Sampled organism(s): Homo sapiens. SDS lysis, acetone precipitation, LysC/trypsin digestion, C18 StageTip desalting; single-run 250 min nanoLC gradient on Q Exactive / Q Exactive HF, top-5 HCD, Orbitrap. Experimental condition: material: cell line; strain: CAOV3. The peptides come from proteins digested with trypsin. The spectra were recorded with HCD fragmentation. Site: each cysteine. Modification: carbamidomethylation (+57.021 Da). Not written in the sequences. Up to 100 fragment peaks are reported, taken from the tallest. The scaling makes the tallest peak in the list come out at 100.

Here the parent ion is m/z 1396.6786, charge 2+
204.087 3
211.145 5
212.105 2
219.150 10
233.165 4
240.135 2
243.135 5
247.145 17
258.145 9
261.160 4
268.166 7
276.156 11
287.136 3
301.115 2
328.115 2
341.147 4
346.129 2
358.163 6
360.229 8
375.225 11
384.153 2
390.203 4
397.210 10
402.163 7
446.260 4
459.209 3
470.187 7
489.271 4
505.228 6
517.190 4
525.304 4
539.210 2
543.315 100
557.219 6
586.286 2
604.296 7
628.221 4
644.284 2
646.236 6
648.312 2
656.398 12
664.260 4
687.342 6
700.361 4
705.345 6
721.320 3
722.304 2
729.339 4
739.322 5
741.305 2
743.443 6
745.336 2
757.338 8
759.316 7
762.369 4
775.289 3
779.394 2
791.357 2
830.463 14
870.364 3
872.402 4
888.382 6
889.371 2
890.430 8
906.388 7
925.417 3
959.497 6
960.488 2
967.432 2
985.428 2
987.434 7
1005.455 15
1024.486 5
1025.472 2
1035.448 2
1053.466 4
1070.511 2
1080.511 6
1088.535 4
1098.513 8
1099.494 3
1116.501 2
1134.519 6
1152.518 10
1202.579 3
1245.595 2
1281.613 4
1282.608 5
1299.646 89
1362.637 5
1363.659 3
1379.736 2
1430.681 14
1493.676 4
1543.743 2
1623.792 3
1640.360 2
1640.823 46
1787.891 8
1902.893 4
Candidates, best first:
1. VFLEDTGQDFPLMPNEESSLPAVEK (confidence 99%)
PTMs: none
Monoisotopic mass: 2791.3262 Da
Mass error: +5.9 ppm
Protein: Golgin subfamily B member 1 (GOLGB1, Q14789)
Position in protein: 613-637
Species: Homo sapiens
Neutral mass: 2791.343 Da
Residues whose order the peaks leave open: V1-F2, E24-K25
Ions assigned: 211.15 [int. PL], 212.11 [int. PN], 219.15 [a2], 233.17 [int. FL-CO], 243.14 [int. LE], 247.15 [b2], 258.15 [y2-H2O], 261.16 [int. FL], 268.17 [int. PAV], 276.16 [y2], 287.14 [int. TGQ], 301.12 [int. GQD], 341.15 [int. PNE], 358.16 [int. LED], 360.23 [b3], 375.23 [y3], 390.20 [int. FLE], 397.21 [int. PAVE], 402.16 [int. DTGQ], 446.26 [y4], 459.21 [int. LEDT], 470.19 [int. PNEE], 489.27 [b4], 505.23 [int. FLED], 525.30 [y5-H2O], 543.32 [y5], 557.22 [int. PNEES], 586.29 [b5-H2O], 604.30 [b5], 656.40 [y6], 687.34 [b6-H2O], 705.35 [b6], 743.44 [y7], 762.37 [b7], 830.46 [y8], 872.40 [b8-H2O], 890.43 [b8], 959.50 [y9], 987.43 [b9-H2O], 1005.46 [b9], 1088.54 [y10], 1134.52 [b10-H2O], 1152.52 [b10], 1202.58 [y11], 1281.61 [y12-H2O], 1282.61 [y12-NH3], 1299.65 [y12], 1362.64 [b12], 1430.68 [y13], 1493.68 [b13], 1543.74 [y14], 1623.79 [y15-NH3], 1640.82 [y15], 1787.89 [y16], 1902.89 [y17]